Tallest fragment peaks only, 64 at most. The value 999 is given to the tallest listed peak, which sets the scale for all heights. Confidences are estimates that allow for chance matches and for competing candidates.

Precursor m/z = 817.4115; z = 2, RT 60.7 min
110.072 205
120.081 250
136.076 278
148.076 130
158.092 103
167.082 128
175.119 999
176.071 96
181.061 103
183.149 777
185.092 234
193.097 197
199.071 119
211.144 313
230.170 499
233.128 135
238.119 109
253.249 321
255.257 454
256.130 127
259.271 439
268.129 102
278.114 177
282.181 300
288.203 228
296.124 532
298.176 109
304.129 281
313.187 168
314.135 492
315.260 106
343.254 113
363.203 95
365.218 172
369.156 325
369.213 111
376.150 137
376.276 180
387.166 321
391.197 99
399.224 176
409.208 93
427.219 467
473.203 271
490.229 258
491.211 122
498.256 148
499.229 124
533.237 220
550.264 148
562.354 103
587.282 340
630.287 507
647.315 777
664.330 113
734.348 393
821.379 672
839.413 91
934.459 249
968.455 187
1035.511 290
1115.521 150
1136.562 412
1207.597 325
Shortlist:
#1 (ac)-SSPIATTLSSPPYDR | firm, 99%
Chemical formula: C71H112N18O26; Calculated monoisotopic mass: 1632.7995 Da; Precursor error: +5.5 ppm; Share of listed intensity explained: 59%; Bonds covered: 10 of 14; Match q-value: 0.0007; Protein's organism: Pisum sativum; Precursor neutral mass: 1632.808 Da; Order not shown by the fragments: S1-P3, P12-D14
Fragment matches:
  136.076 imm. Y
  158.092 y(1)-NH3
  167.082 internal-SP-H2O
  175.119 y(1)
  183.149 internal-PI-CO
  185.092 internal-SP
  199.071 b(2)-H2O
  211.144 internal-PI
  282.181 internal-PIA
  296.124 b(3)-H2O
  298.176 internal-SPI
  314.135 b(3)
  369.213 internal-SPIA
  376.150 internal-PYD
  399.224 a(4)
  409.208 b(4)-H2O
  427.219 b(4)
  473.203 internal-PPYD
  498.256 b(5)
  533.237 y(4)-NH3
  550.264 y(4)
  630.287 y(5)-NH3
  647.315 y(5)
  734.348 y(6)
  821.379 y(7)
  934.459 y(8)
  1035.511 y(9)
  1136.562 y(10)
  1207.597 y(11)

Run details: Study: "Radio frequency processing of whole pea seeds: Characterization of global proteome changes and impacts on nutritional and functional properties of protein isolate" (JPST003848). Organism of origin: Lathyrus oleraceus subsp. oleraceus. Sample conditions: material: seed protein isolate. Protein cleavage by trypsin. Which instrument? Q Exactive.